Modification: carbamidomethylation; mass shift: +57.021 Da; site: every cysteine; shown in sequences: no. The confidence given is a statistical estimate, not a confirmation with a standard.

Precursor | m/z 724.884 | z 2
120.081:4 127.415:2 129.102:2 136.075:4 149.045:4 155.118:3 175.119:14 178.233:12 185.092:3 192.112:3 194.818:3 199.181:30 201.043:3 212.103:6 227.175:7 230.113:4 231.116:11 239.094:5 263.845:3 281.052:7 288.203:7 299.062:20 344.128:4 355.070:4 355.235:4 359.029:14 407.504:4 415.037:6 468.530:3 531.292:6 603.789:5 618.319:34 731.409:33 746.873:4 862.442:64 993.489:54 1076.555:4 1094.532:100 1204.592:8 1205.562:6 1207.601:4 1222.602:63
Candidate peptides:
  LIQTMMLSNELR | 0.99
Modifications: none
Theoretical neutral mass: 1447.7527 Da
Bonds covered: 9 of 11
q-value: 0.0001
Fragment annotation: y1 (175.119); a2 (199.181); internal QT-H2O (212.103); b2 (227.175); internal QT (230.113); y2 (288.203); b3 (355.235); y4 (531.292); y5 (618.319); y6 (731.409); y7 (862.442); y8 (993.489); y9 (1094.532); y10-H2O (1204.592); y10-NH3 (1205.562); y10 (1222.602)

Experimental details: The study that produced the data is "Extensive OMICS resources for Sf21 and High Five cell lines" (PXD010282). The study covers Spodoptera frugiperda and Trichoplusia ni. The protease here was trypsin. Note that fragments of known charge are reported as if singly charged.